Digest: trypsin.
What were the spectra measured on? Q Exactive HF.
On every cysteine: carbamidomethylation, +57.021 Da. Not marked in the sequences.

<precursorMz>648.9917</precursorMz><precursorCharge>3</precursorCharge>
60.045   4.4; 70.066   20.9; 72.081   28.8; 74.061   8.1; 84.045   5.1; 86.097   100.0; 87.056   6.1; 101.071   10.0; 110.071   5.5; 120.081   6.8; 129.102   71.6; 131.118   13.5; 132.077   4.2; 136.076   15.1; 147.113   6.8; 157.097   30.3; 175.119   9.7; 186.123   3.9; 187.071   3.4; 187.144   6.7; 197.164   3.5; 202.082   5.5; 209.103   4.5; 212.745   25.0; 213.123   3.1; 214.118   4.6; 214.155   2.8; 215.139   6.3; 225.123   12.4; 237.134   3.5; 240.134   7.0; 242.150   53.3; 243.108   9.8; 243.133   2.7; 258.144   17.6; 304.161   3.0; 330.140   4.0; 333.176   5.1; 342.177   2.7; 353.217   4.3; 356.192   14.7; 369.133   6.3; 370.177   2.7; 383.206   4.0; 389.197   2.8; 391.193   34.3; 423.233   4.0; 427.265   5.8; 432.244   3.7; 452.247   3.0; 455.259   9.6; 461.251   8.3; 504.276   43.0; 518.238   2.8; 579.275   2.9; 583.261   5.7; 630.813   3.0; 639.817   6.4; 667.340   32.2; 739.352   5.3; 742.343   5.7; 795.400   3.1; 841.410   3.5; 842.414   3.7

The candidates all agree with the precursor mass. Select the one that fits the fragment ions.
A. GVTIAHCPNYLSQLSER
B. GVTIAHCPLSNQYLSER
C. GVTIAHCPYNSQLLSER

The answer is B.

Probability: 99%
Ions assigned: 60.045: immonium S, 70.066: immonium P, 72.081: immonium V, 74.061: immonium T, 84.045: immonium E-18, 86.097: immonium L/I, 87.056: immonium N, 101.071: immonium Q, 110.071: immonium H, 129.102: a2, 136.076: immonium Y, 157.097: b2, 175.119: y1, 187.144: int. TI-28, 202.082: int. SN, 209.103: int. AH, 215.139: int. TI, 240.134: b3-18, 243.108: int. NQ, 258.144: b3, 304.161: y2, 330.140: int. SNQ, 353.217: b4-18, 369.133: int. AHC, 370.177: b7^2, 389.197: y6-18^2, 391.193: y3, 423.233: int. TIAH, 504.276: y4, 630.813: b12-18^2, 639.817: b12^2, 667.340: y5, 739.352: b7, 795.400: y6
Apparently also in the isolation window: IQNVVYM(+15.99)VGEK [z=2] - 147.113: y1, 242.150: b2, 333.176: y3, 356.192: b3, 432.244: y4, 455.259: b4, 579.275: y5, 742.343: y6, 841.410: y7